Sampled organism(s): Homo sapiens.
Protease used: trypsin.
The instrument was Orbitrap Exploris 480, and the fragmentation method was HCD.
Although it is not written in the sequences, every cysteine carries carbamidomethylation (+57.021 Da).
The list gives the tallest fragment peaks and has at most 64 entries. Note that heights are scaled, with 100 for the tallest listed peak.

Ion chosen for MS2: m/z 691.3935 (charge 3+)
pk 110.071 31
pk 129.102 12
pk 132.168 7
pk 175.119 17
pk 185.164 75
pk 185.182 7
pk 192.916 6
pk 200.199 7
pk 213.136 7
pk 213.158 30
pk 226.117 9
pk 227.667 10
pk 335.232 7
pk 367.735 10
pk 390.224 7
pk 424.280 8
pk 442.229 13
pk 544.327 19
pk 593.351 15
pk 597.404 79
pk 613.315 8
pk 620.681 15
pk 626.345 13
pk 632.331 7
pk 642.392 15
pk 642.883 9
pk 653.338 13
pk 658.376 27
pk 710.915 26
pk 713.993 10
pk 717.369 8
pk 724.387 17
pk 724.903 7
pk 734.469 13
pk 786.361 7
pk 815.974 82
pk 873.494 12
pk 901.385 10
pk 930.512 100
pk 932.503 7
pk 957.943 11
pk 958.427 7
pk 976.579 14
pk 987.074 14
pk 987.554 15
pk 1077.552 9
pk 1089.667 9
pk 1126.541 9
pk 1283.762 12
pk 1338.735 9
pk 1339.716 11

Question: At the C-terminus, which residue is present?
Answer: Residue: arginine (R).

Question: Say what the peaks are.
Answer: {"930.512": "y16++", "815.974": "y14++", "597.404": "y5", "185.164": "a2", "110.071": "H immonium", "213.158": "b2", "658.376": "y17+++", "710.915": "y12++", "175.119": "y1", "642.392": "y11++", "620.681": "y16+++", "987.074": "y17++", "976.579": "y8", "442.229": "b4", "734.469": "y6", "873.494": "y15++", "1283.762": "y11", "367.735": "y6++", "1338.735": "b12", "1089.667": "y9", "424.280": "y7++", "613.315": "b11++"}

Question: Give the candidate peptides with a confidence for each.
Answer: VINDPIHGHIELHPLLVR
Chance of being right: 99%